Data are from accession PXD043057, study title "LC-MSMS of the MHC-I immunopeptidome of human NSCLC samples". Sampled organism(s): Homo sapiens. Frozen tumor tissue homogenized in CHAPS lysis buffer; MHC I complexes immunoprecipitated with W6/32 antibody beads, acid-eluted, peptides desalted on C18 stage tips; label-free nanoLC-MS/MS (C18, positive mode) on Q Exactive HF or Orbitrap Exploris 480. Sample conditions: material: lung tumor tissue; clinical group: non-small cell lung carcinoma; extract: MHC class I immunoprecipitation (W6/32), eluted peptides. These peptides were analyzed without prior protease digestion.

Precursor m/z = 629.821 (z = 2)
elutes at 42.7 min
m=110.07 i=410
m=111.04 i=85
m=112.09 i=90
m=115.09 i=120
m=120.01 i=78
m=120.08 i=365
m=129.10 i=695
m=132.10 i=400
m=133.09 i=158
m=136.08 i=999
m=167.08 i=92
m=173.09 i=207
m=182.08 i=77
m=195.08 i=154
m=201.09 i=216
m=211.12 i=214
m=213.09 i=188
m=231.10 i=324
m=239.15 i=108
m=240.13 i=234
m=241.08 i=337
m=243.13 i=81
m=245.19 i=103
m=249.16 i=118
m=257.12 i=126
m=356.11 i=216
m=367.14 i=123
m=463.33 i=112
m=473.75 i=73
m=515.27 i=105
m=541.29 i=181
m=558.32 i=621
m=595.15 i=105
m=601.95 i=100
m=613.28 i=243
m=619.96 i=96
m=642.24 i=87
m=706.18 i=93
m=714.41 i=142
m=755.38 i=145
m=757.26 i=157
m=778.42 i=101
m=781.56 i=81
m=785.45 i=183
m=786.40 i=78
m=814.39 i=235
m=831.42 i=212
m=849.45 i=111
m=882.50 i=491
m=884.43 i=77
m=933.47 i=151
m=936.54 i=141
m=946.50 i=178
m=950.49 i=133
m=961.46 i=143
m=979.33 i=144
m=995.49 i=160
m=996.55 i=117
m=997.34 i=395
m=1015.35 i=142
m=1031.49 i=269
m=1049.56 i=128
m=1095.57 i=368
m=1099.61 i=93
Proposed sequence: ARFENGRFVY (prob. 99%)
Calculated mass: 1257.6255 Da
Bond coverage: 5 of 9
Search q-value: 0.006
Assigned peaks: 112.09 = imm(R-NH3) | 120.08 = imm(F) | 136.08 = imm(Y) | 182.08 = y1 | 211.12 = b2-NH3 | 755.38 = y6 | 814.39 = b7-NH3 | 831.42 = b7 | 884.43 = y7 | 961.46 = b8-NH3 | 1031.49 = y8